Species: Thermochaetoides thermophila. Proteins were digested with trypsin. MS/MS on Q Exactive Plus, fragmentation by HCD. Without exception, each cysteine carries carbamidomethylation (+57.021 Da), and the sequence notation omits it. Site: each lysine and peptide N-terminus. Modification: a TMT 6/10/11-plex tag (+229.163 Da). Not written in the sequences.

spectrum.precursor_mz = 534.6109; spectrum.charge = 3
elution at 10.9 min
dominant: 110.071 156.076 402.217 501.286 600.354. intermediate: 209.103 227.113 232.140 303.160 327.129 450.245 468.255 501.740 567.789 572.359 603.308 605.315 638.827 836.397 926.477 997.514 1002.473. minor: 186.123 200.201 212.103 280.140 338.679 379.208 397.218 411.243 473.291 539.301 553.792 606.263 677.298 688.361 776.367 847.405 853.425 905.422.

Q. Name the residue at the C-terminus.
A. The residue is histidine (H).

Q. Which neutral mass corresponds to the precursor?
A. Using (m/z − 1.00728) × 3, the mass is 1600.811 Da.

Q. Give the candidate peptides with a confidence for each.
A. GDVVPNDAHAAVAH - very high

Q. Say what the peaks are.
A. b4 (600.354), b3 (501.286), y1 (156.076), H immonium (110.071), b2 (402.217), b8 (997.514), b11^2 (638.827), b7 (926.477), b10^2 (603.308), b9^2 (567.789), internal-PND (327.129), y5 (468.255), y2 (227.113), y6^2 (303.160), a4 (572.359), y10^2 (501.740), y2-H2O (209.103), y6 (605.315), y10 (1002.473), y4 (397.218), a3 (473.291), y7^2 (338.679), b12^2 (688.361), internal-AHA (280.140), internal-PN (212.103), y9 (905.422), internal-PNDAHA (606.263), y4-H2O (379.208)

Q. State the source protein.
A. Tubulin alpha chain (CTHT_0015250, G0S1Y1, Chaetomium thermophilum), residues 321 to 334.

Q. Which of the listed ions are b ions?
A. b2, b3, b4, b7, b8, b9, b10, b11 and b12.

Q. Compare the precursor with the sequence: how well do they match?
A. The error is -3.2 ppm, given a calculated m/z of 534.6126.

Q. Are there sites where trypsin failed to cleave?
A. None were missed.